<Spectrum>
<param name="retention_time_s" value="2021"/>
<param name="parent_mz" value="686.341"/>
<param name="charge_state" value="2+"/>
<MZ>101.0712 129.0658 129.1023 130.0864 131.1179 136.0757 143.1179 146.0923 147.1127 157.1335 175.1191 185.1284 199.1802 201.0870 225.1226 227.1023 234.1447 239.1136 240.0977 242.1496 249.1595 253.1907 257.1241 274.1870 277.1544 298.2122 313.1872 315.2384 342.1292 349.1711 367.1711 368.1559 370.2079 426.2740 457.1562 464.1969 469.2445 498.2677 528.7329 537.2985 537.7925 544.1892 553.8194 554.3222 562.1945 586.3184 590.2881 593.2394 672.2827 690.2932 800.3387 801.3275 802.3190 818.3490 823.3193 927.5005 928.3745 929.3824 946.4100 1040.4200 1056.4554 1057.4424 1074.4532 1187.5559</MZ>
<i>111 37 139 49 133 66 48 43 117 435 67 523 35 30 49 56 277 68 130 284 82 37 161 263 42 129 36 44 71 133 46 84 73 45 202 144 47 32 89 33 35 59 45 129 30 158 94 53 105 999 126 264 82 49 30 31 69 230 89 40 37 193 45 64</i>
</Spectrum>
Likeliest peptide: ALLQQQPEDDSK [99%]
Modifications: none
Calculated monoisotopic mass: 1370.6678 Da
Backbone bonds with an ion: 10 of 11
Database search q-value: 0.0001
Order not fixed by the main ion series: A1-L2
Annotation: immonium Q at 101.0712 | y1-H2O at 129.1023 | y1-NH3 at 130.0864 | y1 at 147.1127 | a2 at 157.1335 | b2 at 185.1284 | int. PE at 227.1023 | y2 at 234.1447 | int. LQ at 242.1496 | int. QQ at 257.1241 | b3 at 298.2122 | int. PED at 342.1292 | y3 at 349.1711 | int. LQQ at 370.2079 | b4 at 426.2740 | int. PEDD at 457.1562 | y4 at 464.1969 | int. LQQQ at 498.2677 | y9-H2O++ at 528.7329 | b5-NH3 at 537.2985 | int. PEDDS at 544.1892 | y5 at 593.2394 | y6-H2O at 672.2827 | y6 at 690.2932 | y7-H2O at 800.3387 | y7-NH3 at 801.3275 | y7 at 818.3490 | y8-NH3 at 929.3824 | y8 at 946.4100 | y9-H2O at 1056.4554 | y9-NH3 at 1057.4424 | y10 at 1187.5559

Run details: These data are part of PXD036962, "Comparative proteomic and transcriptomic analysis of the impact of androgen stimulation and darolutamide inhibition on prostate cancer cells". Organism(s): Homo sapiens. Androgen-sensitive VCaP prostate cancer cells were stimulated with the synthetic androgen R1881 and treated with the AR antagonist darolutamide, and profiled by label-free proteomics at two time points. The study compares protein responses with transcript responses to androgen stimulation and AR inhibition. Sample conditions: strain: VCaP; material: prostate cancer cell line. Cleaved with trypsin. Precursors were fragmented using HCD; instrument: Q Exactive Plus.